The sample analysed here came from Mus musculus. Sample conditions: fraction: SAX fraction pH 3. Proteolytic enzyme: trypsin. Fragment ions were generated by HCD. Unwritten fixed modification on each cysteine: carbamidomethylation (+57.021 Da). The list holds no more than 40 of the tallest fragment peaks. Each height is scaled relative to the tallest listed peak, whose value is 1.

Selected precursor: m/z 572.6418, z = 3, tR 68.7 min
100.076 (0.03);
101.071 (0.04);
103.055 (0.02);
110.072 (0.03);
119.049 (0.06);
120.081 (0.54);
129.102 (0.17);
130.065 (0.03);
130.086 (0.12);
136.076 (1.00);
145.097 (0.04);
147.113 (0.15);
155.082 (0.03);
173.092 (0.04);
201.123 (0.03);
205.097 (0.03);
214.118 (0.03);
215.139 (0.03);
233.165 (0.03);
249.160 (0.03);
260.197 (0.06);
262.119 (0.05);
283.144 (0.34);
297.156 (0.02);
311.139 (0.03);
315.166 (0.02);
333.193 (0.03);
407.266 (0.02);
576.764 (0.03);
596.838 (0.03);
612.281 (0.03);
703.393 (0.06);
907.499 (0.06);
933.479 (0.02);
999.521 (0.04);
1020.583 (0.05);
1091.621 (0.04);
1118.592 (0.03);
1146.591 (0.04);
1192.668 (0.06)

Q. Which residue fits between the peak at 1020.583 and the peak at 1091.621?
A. The residue mass of alanine (A) is 71.037, which matches the gap of 71.038.

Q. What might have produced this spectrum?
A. YFGGVTALSREQFLK
Match probability: 99%

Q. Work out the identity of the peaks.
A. 101.07 [Imm-Q], 120.08 [Imm-F], 129.10 [y1-18], 130.09 [y1-17], 136.08 [Imm-Y], 145.10 [TA-28 internal], 147.11 [y1], 155.08 [TA-18 internal], 173.09 [TA internal], 201.12 [VT internal], 205.10 [FG internal], 214.12 [GGV internal], 260.20 [y2], 262.12 [FGG internal], 283.14 [a2], 311.14 [b2], 315.17 [GGVT internal], 407.27 [y3], 596.84 [y10^2], 703.39 [y13^2], 907.50 [y7], 1020.58 [y8], 1091.62 [y9], 1192.67 [y10]

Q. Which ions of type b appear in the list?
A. b2.

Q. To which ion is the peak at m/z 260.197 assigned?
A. m/z 260.197 is labelled y2, which refers to the last 2 residues (LK), charge 1+.

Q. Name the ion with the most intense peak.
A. The ion Imm-Y accounts for m/z 136.076: the immonium ion of tyrosine.